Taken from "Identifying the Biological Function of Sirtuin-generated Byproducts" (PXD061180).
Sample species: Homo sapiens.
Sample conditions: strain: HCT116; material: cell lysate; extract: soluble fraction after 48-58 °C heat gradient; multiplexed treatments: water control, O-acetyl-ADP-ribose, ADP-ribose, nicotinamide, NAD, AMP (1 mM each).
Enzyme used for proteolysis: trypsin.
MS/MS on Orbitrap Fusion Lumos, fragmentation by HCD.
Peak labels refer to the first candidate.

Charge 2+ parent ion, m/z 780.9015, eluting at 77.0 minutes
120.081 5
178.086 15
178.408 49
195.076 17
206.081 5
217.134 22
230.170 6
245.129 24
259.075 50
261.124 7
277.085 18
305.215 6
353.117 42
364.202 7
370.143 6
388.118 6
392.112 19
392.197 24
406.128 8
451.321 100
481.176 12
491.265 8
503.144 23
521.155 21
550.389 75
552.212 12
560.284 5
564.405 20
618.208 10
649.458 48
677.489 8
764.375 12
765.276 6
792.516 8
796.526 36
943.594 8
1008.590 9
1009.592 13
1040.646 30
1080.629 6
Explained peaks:
451.321	y1+
550.389	y2+
259.075	b2-H2O+
649.458	y3+
796.526	y4+
1040.646	y6+
392.197	int PFF
245.129	int PF
503.144	b4-H2O+
217.134	int PF-CO
521.155	b4+
392.112	int M(ox)ED
277.085	b2+
618.208	b5+
406.128	b3+
491.265	int PFFV
943.594	y5+
388.118	b3-H2O+
765.276	b6+
305.215	whole tag
120.081	immonium F
Candidate sequences:
  (ac)-SM(ox)EDPFFVVK(tmtpro) 0.99
Elemental formula: C66[13C]7H110N12[15N]2O21S; Theoretical neutral mass: 1559.7866 Da; Error: +1.2 ppm; Explained intensity: 68%; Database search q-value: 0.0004; Taxon: Homo sapiens; Order not fixed by the main ion series: S1-M2